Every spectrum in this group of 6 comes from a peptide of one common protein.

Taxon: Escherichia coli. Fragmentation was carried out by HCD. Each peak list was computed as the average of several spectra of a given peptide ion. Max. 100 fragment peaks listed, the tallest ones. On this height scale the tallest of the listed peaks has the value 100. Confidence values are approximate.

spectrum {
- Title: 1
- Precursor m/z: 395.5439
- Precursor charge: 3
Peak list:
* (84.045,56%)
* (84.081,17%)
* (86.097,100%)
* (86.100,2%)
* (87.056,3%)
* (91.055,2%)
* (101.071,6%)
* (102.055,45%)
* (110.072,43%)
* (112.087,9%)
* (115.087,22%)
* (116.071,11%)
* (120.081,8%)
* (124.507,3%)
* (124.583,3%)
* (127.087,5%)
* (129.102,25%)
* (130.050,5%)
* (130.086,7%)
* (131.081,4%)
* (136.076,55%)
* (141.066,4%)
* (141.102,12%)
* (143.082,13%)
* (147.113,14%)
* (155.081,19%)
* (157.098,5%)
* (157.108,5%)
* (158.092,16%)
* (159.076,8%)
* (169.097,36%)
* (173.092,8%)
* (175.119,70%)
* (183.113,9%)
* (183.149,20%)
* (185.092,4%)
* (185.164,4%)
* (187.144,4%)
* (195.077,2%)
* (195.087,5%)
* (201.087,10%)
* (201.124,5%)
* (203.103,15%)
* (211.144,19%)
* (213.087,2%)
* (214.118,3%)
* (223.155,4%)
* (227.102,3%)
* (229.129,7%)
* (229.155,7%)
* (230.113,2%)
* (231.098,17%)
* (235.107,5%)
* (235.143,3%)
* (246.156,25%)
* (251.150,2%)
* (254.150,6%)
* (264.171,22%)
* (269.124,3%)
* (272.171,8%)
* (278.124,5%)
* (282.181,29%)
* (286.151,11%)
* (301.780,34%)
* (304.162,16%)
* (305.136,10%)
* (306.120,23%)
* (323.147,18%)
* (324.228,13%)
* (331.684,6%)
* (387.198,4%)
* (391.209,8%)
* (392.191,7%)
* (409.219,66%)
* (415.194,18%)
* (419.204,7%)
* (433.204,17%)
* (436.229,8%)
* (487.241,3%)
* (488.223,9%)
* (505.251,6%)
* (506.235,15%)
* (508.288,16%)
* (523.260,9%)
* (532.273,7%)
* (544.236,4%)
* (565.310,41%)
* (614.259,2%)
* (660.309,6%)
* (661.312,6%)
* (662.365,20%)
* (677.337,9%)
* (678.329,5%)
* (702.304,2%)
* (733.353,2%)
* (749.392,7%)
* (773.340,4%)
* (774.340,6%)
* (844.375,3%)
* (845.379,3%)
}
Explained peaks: 175.119 y1 +R; 246.156 y2 +A; 409.219 y3 +Y; 508.288 y4 +V; 565.310 y5 +G; 662.365 y6 +P; 331.684 y6²⁺; 749.392 y7 +S; 323.147 b3 +QGH; 436.229 b4 +I; 523.260 b5 +S; 677.337 b7 +PG; 157.108 y1-H2O; 229.129 y2-NH3; 391.209 y3-H2O; 392.191 y3-NH3; 305.136 b3-H2O; 306.120 b3-NH3; 419.204 b4-NH3; 505.251 b5-H2O; 506.235 b5-NH3; 660.309 b7-NH3; 101.071 a1; 158.092 a2; 127.087 internal PG-CO; 129.102 internal GV-CO; 155.081 internal PG; 157.098 internal GV; 183.113 internal IS-H2O; 185.092 internal SP; 195.087 internal GH; 201.124 internal IS; 223.155 internal HI-CO; 235.107 internal YA; 251.150 internal HI; 254.150 internal PGV; 84.045 imm. Q-NH3; 86.097 imm. L/I; 110.072 imm. H; 112.087 imm. R-NH3; 136.076 imm. Y; 678.329 b7 M+1
Possible identities:
  QGHISPGVYAR | very high

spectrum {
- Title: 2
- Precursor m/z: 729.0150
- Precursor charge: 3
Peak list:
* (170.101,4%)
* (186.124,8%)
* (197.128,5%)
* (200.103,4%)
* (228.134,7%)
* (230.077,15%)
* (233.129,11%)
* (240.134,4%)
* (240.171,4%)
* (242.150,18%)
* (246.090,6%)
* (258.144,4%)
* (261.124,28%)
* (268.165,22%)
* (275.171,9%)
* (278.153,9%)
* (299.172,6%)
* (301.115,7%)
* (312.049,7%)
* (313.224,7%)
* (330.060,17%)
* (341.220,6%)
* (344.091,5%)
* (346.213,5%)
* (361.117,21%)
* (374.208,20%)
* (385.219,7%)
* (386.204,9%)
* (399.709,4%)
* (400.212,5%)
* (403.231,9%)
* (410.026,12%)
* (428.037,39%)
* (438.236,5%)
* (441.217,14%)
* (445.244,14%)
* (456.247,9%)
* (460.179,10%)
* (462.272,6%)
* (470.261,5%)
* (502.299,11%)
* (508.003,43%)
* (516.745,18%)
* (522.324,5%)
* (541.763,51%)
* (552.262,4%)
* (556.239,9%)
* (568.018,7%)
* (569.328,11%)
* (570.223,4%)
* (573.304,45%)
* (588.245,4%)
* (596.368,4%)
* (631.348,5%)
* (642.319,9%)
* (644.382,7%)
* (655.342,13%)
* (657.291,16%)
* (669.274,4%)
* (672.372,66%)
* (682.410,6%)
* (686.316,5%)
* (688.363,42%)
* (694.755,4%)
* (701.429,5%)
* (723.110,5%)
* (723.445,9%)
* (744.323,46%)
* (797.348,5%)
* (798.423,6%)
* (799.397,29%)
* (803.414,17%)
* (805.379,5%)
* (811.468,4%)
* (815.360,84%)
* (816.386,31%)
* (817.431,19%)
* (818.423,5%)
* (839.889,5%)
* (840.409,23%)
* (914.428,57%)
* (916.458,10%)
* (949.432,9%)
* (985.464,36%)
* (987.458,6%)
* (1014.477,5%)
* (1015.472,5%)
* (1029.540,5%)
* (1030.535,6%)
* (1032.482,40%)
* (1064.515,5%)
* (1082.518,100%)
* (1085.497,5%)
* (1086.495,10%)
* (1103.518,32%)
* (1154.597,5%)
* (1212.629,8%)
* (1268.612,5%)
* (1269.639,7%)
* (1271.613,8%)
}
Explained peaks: 278.153 y2 +MK; 441.217 y3 +Y; 556.239 y4 +D; 657.291 y5 +T; 744.323 y6 +S; 815.360 y7 +A; 914.428 y8 +V; 985.464 y9 +A; 1082.518 y10 +P; 541.763 y10²⁺; 642.319 y18³⁺; 261.124 b2 +PY; 374.208 b3 +I; 445.244 b4 +A; 573.304 b5 +Q; 672.372 b6 +V; 803.414 b7 +M; 1032.482 b9 +ND; 1103.518 b10 +A; 1271.613 b12 +PA; 797.348 y7-H2O; 1064.515 y10-H2O; 655.342 b6-NH3; 1014.477 b9-H2O; 1086.495 b10-NH3; 233.129 a2; 346.213 a3; 644.382 a6; 200.103 internal AQ; 228.134 internal QV; 230.077 internal ND; 240.134 internal APA; 242.150 internal AVA; 246.090 internal MN; 258.144 internal VAS; 268.165 internal PAV; 299.172 internal AQV; 301.115 internal NDA; 361.117 internal MND; 460.179 internal VMND; 1015.472 b9-H2O M+1
Possible identities:
  PYIAQVMNDAPAVASTDYMK | very high

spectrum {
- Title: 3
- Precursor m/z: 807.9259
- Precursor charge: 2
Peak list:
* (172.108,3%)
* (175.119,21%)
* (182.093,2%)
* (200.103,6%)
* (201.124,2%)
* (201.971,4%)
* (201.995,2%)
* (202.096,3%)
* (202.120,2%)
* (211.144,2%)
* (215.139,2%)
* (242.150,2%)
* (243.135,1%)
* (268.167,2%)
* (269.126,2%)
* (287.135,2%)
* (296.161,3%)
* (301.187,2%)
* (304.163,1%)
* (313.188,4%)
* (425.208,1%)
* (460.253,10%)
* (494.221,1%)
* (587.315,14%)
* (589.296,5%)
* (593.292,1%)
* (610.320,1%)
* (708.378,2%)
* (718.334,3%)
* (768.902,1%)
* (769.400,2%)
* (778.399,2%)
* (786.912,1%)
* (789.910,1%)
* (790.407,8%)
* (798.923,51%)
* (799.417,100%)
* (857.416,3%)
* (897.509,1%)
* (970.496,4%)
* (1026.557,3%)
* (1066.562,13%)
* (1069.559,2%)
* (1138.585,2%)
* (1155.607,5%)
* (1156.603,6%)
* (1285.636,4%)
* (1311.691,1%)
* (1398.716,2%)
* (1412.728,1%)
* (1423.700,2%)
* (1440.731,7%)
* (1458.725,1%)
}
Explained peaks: 175.119 y1 +R; 304.163 y2 +E; 460.253 y4 +GV; 589.296 y5 +E; 718.334 y6 +E; 587.315 y10²⁺; 708.378 y12²⁺ +IE; 200.103 b2 +QA; 313.188 b3 +I; 897.509 b8; 1026.557 b9 +E; 1155.607 b10 +E; 1311.691 b12 +GV; 1440.731 b13 +E; 287.135 y2-NH3; 857.416 y7-NH3; 970.496 y8-NH3; 1069.559 y9-NH3; 1156.603 y10-NH3; 1285.636 y11-NH3; 1398.716 y12-NH3; 182.093 b2-H2O; 296.161 b3-NH3; 425.208 b4-NH3; 610.320 b6-H2O; 1138.585 b10-NH3; 1423.700 b13-NH3; 172.108 a2; 1412.728 a13; 798.923 precursor-H2O²⁺; 799.417 precursor-NH3²⁺; 215.139 internal IE-CO; 243.135 internal IE
Possible identities:
  QAIESVIREEGVER | very high

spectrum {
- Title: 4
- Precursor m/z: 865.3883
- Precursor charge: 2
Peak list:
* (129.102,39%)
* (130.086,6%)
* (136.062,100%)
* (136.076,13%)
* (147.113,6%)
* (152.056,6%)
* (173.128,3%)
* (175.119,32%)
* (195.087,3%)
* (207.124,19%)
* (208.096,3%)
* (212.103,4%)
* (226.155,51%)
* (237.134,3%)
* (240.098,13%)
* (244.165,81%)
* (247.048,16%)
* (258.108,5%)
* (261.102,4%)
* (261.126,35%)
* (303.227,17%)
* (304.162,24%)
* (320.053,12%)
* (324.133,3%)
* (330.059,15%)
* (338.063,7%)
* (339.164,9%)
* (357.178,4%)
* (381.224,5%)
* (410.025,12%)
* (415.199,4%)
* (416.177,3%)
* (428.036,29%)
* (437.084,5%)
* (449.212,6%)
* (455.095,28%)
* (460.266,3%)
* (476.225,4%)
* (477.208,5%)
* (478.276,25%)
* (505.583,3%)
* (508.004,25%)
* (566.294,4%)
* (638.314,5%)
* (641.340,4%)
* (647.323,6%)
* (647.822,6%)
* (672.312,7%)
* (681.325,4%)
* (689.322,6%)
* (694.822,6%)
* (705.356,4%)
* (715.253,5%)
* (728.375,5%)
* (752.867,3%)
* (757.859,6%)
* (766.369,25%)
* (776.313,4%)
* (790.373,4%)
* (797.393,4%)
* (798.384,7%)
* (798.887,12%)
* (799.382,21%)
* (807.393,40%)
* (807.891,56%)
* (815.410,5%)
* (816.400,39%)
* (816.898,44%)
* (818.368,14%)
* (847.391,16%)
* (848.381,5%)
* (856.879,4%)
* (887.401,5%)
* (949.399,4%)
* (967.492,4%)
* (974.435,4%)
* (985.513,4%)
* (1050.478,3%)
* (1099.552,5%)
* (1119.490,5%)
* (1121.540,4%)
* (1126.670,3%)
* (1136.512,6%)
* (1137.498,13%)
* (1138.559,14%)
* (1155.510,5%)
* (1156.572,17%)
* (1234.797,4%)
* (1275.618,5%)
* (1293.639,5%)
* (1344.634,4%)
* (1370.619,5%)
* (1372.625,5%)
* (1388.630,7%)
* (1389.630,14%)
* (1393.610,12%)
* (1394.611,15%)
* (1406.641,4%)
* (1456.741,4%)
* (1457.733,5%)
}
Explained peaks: 147.113 y1 +K; 244.165 y2 +P; 381.224 y3 +H; 478.276 y4 +P; 641.340 y5 +Y; 728.375 y6 +S; 815.410 y7 +S; 985.513 y9 +GL; 1099.552 y10 +N; 1156.572 y11 +G; 258.108 b2 +QE; 357.178 b3 +V; 129.102 y1-H2O; 130.086 y1-NH3; 226.155 y2-H2O; 460.266 y4-H2O; 797.393 y7-H2O; 798.384 y7-NH3; 967.492 y9-H2O; 1138.559 y11-H2O; 240.098 b2-H2O; 339.164 b3-H2O; 816.400 precursor-H3PO4²⁺; 856.879 precursor-NH3²⁺; 136.076 imm. Y; 816.898 precursor-H3PO4²⁺ M+1
Possible identities:
  QEVH[Phospho]GNGLSSYPHPK | very high

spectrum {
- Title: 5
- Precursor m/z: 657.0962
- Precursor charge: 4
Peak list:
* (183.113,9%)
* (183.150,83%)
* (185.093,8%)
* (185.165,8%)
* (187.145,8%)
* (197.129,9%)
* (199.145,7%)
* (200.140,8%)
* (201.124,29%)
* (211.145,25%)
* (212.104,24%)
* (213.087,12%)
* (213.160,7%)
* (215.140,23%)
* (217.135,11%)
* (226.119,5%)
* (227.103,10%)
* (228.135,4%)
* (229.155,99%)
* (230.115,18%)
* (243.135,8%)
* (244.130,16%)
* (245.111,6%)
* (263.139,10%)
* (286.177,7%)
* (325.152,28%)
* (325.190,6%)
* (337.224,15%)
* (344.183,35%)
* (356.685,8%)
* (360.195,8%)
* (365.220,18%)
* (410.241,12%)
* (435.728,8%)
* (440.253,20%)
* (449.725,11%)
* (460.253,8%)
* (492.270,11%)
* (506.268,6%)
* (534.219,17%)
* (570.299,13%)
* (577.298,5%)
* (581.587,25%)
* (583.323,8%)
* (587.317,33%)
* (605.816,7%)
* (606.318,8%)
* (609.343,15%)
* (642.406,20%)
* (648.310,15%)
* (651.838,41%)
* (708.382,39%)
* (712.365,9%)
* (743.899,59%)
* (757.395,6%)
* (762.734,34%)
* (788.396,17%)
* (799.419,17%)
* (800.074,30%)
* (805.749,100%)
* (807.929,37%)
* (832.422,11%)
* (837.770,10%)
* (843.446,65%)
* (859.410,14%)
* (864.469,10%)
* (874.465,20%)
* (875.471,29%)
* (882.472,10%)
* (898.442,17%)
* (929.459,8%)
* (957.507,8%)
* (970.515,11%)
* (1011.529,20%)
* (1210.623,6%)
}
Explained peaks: 460.253 y4; 587.317 y10²⁺; 651.838 y11²⁺ +E; 708.382 y12²⁺ +I; 743.899 y13²⁺ +A; 807.929 y14²⁺ +Q; 864.469 y15²⁺ +L; 957.507 y16²⁺ +W; 762.734 y19³⁺ +TRD; 805.749 y20³⁺ +E; 843.446 y21³⁺ +I; 211.145 b2 +PI; 712.365 b6; 356.685 b6²⁺; 898.442 b7 +W; 449.725 b7²⁺; 1011.529 b8 +L; 506.268 b8²⁺; 570.299 b9²⁺ +Q; 1210.623 b10 +A; 605.816 b10²⁺; 799.419 y14-NH3²⁺; 183.150 a2; 185.165 internal VI-CO; 213.160 internal VI; 215.140 internal IE-CO; 243.135 internal IE; 344.183 internal IET; 606.318 b10²⁺ M+1
Possible identities:
  PIETRDWLQAIESVIREEGVER | very high

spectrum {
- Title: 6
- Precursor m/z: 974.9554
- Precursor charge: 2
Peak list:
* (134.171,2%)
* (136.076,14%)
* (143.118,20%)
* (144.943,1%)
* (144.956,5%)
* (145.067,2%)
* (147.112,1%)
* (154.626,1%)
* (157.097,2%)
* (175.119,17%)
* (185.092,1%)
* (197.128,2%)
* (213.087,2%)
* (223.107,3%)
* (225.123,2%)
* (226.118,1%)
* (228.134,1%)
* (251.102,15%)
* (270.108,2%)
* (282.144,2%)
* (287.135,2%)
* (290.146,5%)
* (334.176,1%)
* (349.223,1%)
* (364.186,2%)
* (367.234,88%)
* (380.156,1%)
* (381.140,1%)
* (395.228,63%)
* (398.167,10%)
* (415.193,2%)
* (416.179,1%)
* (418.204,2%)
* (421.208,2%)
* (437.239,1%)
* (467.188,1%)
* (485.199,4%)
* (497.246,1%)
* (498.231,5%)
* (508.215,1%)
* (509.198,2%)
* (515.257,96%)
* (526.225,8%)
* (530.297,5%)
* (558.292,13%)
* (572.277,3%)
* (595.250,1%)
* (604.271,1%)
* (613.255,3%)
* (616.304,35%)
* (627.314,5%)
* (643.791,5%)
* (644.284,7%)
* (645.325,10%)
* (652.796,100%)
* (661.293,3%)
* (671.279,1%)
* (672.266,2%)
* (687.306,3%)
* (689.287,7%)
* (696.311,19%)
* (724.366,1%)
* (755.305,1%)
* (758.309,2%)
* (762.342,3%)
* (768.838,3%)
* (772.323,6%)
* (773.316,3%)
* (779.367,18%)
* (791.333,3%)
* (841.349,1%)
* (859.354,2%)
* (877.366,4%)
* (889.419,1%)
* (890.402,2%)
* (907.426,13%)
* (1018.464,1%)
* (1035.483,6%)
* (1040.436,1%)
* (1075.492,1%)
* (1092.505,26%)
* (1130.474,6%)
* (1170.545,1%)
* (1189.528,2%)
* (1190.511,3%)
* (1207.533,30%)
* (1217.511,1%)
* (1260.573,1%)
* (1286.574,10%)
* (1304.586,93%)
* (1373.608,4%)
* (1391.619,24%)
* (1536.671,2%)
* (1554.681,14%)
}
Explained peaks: 175.119 y1 +R; 290.146 y2 +D; 418.204 y3 +Q; 515.257 y4 +P; 616.304 y5 +T; 779.367 y6 +Y; 907.426 y7 +Q; 1035.483 y8 +Q; 1092.505 y9 +G; 1207.533 y10 +N[Deamidated]; 604.271 y10²⁺; 1304.586 y11 +P; 652.796 y11²⁺; 1391.619 y12 +S; 696.311 y12²⁺; 1554.681 y13 +Y; 225.123 b2 +Q[Gln->pyro-Glu]I; 282.144 b3 +G; 395.228 b4 +I; 558.292 b5 +Y; 645.325 b6 +S; 1170.545 b11; 497.246 y4-H2O; 498.231 y4-NH3; 762.342 y6-NH3; 889.419 y7-H2O; 890.402 y7-NH3; 1018.464 y8-NH3; 1189.528 y10-H2O; 1190.511 y10-NH3; 1286.574 y11-H2O; 643.791 y11-H2O²⁺; 644.284 y11-NH3²⁺; 1373.608 y12-H2O; 687.306 y12-H2O²⁺; 1536.671 y13-H2O; 768.838 y13-H2O²⁺; 627.314 b6-H2O; 724.366 b7-H2O; 197.128 a2; 367.234 a4; 530.297 a5; 157.097 internal SP-CO; 185.092 internal SP; 213.087 internal PN[Deamidated]; 223.107 internal YS-CO; 226.118 internal PQ; 251.102 internal YS; 270.108 internal PN[Deamidated]G; 334.176 internal GIY; 364.186 internal IYS; 398.167 internal PN[Deamidated]GQ; 421.208 internal GIYS; 526.225 internal PN[Deamidated]GQQ; 689.287 internal PN[Deamidated]GQQY; 136.076 imm. Y
Possible identities:
  Q[Gln->pyro-Glu]IGIYSPN[Deamidated]GQQYTPQDR | very high

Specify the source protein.
Pyruvate dehydrogenase E1 component (aceE, P0AFG8).

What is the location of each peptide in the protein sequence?
PIETRDWLQAIESVIREEGVER (11-32), QAIESVIREEGVER (19-32), QGHISPGVYAR (141-151), QEVHGNGLSSYPHPK (168-182), QIGIYSPNGQQYTPQDR (535-551), PYIAQVMNDAPAVASTDYMK (787-806).

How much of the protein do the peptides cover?
10% coverage, from 85 of 887 residues.